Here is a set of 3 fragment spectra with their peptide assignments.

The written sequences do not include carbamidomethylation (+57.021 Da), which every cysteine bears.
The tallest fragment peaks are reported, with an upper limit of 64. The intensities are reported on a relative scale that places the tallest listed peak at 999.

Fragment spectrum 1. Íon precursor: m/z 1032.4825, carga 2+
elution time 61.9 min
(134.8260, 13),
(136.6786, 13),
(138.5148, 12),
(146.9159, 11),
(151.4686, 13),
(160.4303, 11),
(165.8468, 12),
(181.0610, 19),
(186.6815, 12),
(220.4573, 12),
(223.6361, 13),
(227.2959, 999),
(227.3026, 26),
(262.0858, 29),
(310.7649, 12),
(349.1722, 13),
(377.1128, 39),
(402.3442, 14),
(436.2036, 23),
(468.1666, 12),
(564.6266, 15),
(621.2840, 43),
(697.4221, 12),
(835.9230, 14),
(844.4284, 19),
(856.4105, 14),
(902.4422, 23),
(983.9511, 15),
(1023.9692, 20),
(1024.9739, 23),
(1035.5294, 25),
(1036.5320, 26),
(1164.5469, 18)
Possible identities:
  NM(ox)DPLNDNVTSLLNASSDK (confidence 0.90)
Calculated mass: 2062.9477 Da; Share of listed intensity explained: 16%
Matched peaks: b2 262.0858 | y3 349.1722 | b3 377.1128 | y4 436.2036 | y6 621.2840 | y16-NH3²⁺ 835.9230 | y16²⁺ 844.4284 | p-NH3²⁺ 1023.9692 | y10 1035.5294 | y10+i 1036.5320

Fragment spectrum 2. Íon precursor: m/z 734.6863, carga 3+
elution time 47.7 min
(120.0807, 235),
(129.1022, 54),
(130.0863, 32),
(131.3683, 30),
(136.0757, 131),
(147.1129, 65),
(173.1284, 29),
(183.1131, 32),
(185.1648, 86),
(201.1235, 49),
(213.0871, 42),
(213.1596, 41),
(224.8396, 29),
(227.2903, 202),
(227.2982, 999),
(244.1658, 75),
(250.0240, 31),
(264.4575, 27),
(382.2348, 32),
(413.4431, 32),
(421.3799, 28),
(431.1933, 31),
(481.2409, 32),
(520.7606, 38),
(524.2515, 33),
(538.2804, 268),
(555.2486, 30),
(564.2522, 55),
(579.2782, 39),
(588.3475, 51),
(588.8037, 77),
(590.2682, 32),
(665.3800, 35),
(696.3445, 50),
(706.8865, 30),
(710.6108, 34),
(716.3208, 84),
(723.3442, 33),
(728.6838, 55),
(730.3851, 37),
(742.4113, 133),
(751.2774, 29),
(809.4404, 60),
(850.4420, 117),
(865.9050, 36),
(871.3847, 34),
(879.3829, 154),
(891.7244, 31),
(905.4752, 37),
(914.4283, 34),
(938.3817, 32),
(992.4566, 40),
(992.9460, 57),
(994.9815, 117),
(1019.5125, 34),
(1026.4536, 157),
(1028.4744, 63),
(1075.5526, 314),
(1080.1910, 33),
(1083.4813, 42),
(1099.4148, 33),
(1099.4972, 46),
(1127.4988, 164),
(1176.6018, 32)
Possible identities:
  DIRESDYFTPQGEFRVDK (confidence 0.90)
Calculated mass: 2201.0389 Da; Share of listed intensity explained: 44%
Matched peaks: immonium F 120.0807 | y1-H2O 129.1022 | y1-NH3 130.0863 | immonium Y 136.0757 | y1 147.1129 | a2 201.1235 | b7-H2O²⁺ 431.1933 | y8-NH3²⁺ 481.2409 | y9²⁺ 538.2804 | b9-H2O²⁺ 555.2486 | b9²⁺ 564.2522 | y10²⁺ 588.8037 | y17³⁺ 696.3445 | b6 716.3208 | p-H2O³⁺ 728.6838 | y7 850.4420 | b7 879.3829 | b8 1026.4536 | b17²⁺ 1028.4744 | y9 1075.5526 | b9 1127.4988 | y10 1176.6018

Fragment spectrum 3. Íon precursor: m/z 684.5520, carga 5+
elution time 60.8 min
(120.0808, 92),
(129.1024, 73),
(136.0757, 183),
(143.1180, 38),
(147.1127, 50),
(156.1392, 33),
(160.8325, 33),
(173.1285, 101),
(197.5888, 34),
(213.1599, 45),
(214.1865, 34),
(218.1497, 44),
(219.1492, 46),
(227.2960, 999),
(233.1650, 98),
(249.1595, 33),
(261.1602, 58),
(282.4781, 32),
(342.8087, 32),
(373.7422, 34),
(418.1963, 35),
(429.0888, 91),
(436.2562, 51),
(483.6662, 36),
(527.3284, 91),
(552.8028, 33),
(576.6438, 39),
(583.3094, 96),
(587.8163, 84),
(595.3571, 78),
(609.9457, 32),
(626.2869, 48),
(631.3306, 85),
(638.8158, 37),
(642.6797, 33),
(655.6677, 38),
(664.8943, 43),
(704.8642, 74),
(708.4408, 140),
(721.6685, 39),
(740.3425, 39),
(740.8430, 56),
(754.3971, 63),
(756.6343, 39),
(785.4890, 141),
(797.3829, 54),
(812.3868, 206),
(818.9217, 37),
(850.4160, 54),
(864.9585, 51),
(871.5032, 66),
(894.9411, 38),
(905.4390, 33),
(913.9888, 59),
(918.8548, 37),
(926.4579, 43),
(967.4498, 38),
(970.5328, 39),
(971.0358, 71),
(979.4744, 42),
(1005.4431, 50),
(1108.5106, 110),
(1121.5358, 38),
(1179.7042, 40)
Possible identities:
  LERPVIYIDQTRENVLVETLNHEM(ox)YEAK (confidence 0.90)
Calculated mass: 3417.7239 Da; Share of listed intensity explained: 26%
Matched peaks: y1-H2O 129.1024 | immonium Y 136.0757 | y1 147.1127 | y2 218.1497 | b7²⁺ 436.2562 | b14³⁺ 576.6438 | b5 595.3571 | y10²⁺ 626.2869 | b6 708.4408 | y12²⁺ 740.3425 | y12²⁺+i 740.8430 | y20³⁺ 812.3868 | b7 871.5032 | b15²⁺ 913.9888 | b16²⁺ 970.5328 | b16²⁺+i 971.0358

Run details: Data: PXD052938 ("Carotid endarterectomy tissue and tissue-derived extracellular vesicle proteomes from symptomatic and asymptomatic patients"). Species sampled: Homo sapiens. Carotid endarterectomy specimens from symptomatic and asymptomatic patients were dissected into the maximally diseased plaque zone and adjacent marginal zones. Extracellular vesicles were isolated from each region and profiled by label-free proteomics alongside a subset of intact tissues. The aim is to see how the plaque vesicle proteome differs by symptom status and tissue region. Cleavage enzyme: trypsin. MS instrument: Orbitrap Exploris 480 | fragmentation: HCD.